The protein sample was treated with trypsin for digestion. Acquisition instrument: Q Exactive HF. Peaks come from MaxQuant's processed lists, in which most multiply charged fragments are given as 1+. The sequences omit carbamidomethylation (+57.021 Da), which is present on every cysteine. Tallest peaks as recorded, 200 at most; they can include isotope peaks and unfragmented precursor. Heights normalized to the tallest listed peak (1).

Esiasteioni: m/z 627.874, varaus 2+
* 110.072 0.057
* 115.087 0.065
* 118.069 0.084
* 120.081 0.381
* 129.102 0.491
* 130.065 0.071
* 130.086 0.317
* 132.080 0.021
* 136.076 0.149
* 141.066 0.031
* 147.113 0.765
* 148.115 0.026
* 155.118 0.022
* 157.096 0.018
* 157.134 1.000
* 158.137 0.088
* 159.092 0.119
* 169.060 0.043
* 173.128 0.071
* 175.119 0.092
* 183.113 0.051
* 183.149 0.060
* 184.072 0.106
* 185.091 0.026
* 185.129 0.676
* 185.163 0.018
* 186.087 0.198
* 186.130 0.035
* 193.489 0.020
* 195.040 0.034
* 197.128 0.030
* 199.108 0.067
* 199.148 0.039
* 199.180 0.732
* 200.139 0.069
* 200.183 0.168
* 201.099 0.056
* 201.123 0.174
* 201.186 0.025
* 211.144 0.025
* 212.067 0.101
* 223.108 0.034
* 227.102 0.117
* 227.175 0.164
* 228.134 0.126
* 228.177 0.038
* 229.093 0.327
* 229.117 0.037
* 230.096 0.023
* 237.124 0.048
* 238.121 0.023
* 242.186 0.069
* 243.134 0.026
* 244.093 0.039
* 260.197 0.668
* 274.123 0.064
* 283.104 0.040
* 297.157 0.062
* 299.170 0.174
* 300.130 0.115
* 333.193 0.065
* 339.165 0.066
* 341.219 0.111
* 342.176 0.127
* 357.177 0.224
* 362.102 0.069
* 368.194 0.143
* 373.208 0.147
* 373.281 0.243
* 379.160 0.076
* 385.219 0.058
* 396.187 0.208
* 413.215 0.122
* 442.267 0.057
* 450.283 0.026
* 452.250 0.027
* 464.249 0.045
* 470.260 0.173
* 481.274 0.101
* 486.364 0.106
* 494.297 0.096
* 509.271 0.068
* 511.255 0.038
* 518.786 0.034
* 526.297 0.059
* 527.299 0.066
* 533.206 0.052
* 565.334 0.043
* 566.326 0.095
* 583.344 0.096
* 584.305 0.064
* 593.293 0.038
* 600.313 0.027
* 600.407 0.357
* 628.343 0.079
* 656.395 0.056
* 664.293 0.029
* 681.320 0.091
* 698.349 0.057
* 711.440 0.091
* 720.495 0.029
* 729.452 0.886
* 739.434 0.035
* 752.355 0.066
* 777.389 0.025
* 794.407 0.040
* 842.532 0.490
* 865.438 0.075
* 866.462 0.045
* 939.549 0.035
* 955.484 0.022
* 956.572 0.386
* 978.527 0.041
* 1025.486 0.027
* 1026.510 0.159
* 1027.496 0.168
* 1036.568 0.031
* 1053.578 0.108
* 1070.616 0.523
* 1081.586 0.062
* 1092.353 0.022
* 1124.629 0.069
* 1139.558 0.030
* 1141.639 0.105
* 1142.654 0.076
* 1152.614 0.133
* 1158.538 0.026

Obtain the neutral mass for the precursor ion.
It comes to 1253.733 Da, via (m/z − 1.00728) × 2.

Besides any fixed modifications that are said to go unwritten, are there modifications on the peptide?
No reportable modification.

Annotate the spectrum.
147.113 y1 +K, 260.197 y2 +L, 373.281 y3 +I, 486.364 y4 +L, 600.407 y5 +N, 729.452 y6 +E, 842.532 y7 +L, 956.572 y8 +N, 1070.616 y9 +N, 185.129 b2 +LA, 299.170 b3 +N, 413.215 b4 +N, 526.297 b5 +L, 129.102 y1-18, 130.086 y1-17, 242.186 y2-18, 711.440 y6-18, 939.549 y8-17, 1053.578 y9-17, 527.299 y9-17^2, 1124.629 y10-17, 396.187 b4-17, 509.271 b5-17, 752.355 b7-17, 865.438 b8-17, 978.527 b9-17, 157.134 a2, 385.219 a4, 186.087 internal-AN, 199.180 internal-LI-28, 200.139 internal-NL-28, 201.099 internal-NN-28, 227.175 internal-LI, 228.134 internal-NL, 229.093 internal-NN, 243.134 internal-LE, 244.093 internal-EN, 300.130 internal-ANN, 339.165 internal-NLE-18, 341.219 internal-NLI, 342.176 internal-NNL, 357.177 internal-NLE, 470.260 internal-LENL, 148.115 y1 13C, 158.137 a2 13C, 186.130 b2 13C, 200.183 internal-LI-28 13C, 201.186 internal-LI-28 13C2, 228.177 internal-LI 13C, 230.096 internal-NN 13C

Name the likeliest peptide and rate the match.
LANNLENLILK, confident, 99%

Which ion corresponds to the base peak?
m/z 157.134 is labelled a2, which refers to the first 2 residues (LA), charge 1+, minus CO.